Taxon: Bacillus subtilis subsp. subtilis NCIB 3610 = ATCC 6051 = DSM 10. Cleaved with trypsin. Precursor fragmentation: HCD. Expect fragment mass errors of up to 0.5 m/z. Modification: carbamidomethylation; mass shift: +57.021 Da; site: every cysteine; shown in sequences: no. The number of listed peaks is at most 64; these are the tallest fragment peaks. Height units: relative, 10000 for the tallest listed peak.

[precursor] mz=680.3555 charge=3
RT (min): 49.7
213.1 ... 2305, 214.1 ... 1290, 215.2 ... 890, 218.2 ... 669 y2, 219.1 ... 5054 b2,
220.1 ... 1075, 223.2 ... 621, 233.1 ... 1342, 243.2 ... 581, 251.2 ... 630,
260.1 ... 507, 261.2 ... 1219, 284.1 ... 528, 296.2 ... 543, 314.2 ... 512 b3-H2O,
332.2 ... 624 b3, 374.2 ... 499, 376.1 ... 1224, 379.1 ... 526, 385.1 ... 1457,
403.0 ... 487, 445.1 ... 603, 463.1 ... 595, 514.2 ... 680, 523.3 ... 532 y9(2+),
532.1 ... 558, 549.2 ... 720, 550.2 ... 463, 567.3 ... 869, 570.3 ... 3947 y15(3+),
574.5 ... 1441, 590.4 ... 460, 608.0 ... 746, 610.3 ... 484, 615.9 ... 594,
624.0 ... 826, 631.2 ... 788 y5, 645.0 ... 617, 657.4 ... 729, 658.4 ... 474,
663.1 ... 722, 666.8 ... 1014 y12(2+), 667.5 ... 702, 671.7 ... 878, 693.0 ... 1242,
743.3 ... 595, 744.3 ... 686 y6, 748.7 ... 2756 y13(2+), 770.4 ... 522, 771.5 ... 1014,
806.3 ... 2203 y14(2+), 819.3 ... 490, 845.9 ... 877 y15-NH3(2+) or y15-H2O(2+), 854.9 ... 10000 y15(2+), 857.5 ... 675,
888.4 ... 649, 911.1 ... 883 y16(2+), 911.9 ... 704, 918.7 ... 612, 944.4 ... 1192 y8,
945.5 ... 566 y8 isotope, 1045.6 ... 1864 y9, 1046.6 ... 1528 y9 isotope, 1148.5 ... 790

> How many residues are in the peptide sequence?
Length: 18 residues.

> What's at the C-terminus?
It is lysine (K).

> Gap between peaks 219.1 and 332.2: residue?
Gap: 113.1 | Match: leucine or isoleucine (L/I) | Residue mass: 113.1

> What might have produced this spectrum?
AFLPDYSSITAEIREQAK (confidence 99%)

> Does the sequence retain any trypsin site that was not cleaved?
The sequence shows 1: after R14.

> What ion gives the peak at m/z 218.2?
m/z 218.2 is assigned as y2, that is, the last 2 residues (AK), charge 1+.

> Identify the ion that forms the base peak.
m/z 854.9 is assigned as y15(2+), that is, the last 15 residues (PDYSSITAEIREQAK), charge 2+.